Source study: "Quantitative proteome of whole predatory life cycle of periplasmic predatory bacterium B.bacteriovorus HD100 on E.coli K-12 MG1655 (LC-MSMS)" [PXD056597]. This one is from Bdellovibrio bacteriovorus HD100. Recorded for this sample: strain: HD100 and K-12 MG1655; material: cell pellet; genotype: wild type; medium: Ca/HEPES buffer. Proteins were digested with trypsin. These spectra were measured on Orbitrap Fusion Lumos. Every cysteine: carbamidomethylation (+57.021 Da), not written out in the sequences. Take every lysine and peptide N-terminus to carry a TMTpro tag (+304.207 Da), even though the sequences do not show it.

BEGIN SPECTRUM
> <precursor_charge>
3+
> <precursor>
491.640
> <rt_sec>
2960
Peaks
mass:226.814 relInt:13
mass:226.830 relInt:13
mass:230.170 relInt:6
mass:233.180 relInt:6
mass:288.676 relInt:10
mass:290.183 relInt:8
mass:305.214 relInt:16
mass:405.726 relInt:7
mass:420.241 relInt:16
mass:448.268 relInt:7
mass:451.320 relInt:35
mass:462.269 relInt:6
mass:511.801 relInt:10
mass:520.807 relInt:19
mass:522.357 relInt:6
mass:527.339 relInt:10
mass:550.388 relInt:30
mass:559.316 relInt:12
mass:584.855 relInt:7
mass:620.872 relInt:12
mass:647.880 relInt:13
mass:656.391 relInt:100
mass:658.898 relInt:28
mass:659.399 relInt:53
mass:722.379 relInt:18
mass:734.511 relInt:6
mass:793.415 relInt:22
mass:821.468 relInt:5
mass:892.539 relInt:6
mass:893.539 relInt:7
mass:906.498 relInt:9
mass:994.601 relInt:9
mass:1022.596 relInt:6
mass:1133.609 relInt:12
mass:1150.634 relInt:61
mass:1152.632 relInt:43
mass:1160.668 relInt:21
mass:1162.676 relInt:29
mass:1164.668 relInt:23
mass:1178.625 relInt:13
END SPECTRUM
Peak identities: 288.68 -> b2++, 305.21 -> intact tag, 405.73 -> b4++, 420.24 -> b1+, 451.32 -> y1+, 462.27 -> b5++, 511.80 -> b6++, 527.34 -> y6++, 550.39 -> y2+, 559.32 -> b2-NH3+, 722.38 -> b3-NH3+, 734.51 -> y4+, 793.42 -> b4-NH3+, 906.50 -> b5-NH3+, 994.60 -> a6+, 1022.60 -> b6+
Candidate: DRYAIVK, 99%
Formula: C55[13C]14H115N13[15N]4O17
Calculated mass: 1471.9008 Da
Matched intensity: 30%
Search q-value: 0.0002
Protein match: Uncharacterized protein (Bd2778, Q6MJJ9)
Protein positions: 60-66
Organism: Bdellovibrio bacteriovorus
Stretches of unproven order: none